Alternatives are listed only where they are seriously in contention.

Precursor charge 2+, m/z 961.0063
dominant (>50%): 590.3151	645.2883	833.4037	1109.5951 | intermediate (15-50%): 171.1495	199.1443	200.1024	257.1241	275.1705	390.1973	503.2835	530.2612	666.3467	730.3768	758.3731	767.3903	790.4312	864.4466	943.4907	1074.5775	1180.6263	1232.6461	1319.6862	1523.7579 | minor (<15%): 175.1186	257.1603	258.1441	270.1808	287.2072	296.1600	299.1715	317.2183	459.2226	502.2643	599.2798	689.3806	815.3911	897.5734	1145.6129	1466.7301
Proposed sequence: VVAQGFSSANGITVSLDQK
Estimated confidence: near certain
Other candidates: none
Modified residues: none
Calculated mass: 1919.9953 Da
Mass error: +1.5 ppm
Explained intensity: 47%
Backbone bonds with an ion: 13 of 18
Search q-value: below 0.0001
Observed mass: 1919.998 Da
Order taken from the database: N10-I12, Q18-K19
Assigned peaks: 590.32 [y_5+] | 199.14 [b_2+] | 171.15 [a_2+] | 790.43 [y_7+] | 758.37 [b_8-H2O+] | 1319.69 [y_13+] | 503.28 [y_4+] | 200.10 [internal AQ] | 1074.58 [y_10+] | 1523.76 [y_15+] | 275.17 [y_2+] | 390.20 [y_3+] | 257.12 [internal AQG] | 1145.61 [y_11+] | 258.14 [y_2-NH3+] | 689.38 [y_6+] | 257.16 [y_2-H2O+] | 1466.73 [y_14+] | 270.18 [b_3+] | 299.17 [internal VAQ]

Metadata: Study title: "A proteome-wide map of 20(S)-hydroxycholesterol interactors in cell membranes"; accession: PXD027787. Organism: Mus musculus. The sample: strain: NIH3T3; material: cell lysate; extract: biotinylated 20(S)-hydroxycholesterol probe pulldown. Peptides were generated by digestion with trypsin. The fragments were produced by HCD.